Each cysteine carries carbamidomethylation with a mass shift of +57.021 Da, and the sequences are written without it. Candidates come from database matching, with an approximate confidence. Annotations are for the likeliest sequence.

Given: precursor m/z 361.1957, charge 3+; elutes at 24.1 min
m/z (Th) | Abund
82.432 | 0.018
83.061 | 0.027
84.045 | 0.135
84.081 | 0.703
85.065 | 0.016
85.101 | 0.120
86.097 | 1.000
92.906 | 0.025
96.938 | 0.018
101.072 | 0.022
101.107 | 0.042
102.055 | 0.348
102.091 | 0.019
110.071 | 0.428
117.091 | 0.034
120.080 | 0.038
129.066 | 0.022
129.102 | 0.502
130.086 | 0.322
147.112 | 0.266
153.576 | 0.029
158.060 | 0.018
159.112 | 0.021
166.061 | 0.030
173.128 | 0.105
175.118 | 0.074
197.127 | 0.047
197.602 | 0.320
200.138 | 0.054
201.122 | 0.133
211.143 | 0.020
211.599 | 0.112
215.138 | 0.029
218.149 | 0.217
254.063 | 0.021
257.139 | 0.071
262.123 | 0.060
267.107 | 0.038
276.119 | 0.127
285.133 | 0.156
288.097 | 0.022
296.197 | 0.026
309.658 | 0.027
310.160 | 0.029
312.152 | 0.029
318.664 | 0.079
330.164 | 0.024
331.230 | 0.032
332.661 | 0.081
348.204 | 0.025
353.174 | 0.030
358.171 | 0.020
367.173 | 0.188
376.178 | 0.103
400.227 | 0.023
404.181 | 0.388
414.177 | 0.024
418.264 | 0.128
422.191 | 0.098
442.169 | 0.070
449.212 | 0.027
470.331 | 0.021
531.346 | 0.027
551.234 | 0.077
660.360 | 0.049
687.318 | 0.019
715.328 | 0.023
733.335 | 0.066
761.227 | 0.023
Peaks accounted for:
  147.112 y1
  218.149 y2
  331.230 y3
  418.264 y4
  531.346 y5
  285.133 b2
  422.191 b3
  211.599 b3^2+
  551.234 b4
  276.119 b4^2+
  332.661 b5^2+
  376.178 b6^2+
  129.102 y1-18
  130.086 y1-17
  200.138 y2-18
  201.122 y2-17
  404.181 b3-18
  733.335 b6-18
  367.173 b6-18^2+
  257.139 a2
  267.107 internal-HE
  312.152 internal-ELS-18
  330.164 internal-ELS
  414.177 internal-FHE
  84.045 immonium E-18
  84.081 immonium K-17
  86.097 immonium L/I
  101.107 immonium K
  102.055 immonium E
  110.071 immonium H
  120.080 immonium F
Sequence: HFHELSLAK, probability 99%
Mods: none
Formula: C50H76N14O13
Error: -5.9 ppm
Explained intensity: 79%
Cleavages seen: 7 of 8
Protein's organism: Nitrospira moscoviensis
Measured neutral mass: 1080.565 Da
Order not shown by the fragments: H1-F2

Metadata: The sample analysed here came from Nitrospira moscoviensis. Conditions of this sample: run type: fraction series; strain: M-1; genome: NZ_CP011801.1; material: cells; medium: NOB mineral salts medium with nitrite; setting: membrane bioreactor, steady state; extract: soluble protein fraction, high pH reversed-phase fractionated; fraction: high pH fraction 5. The digestion used trypsin. The peptides were measured on Q Exactive.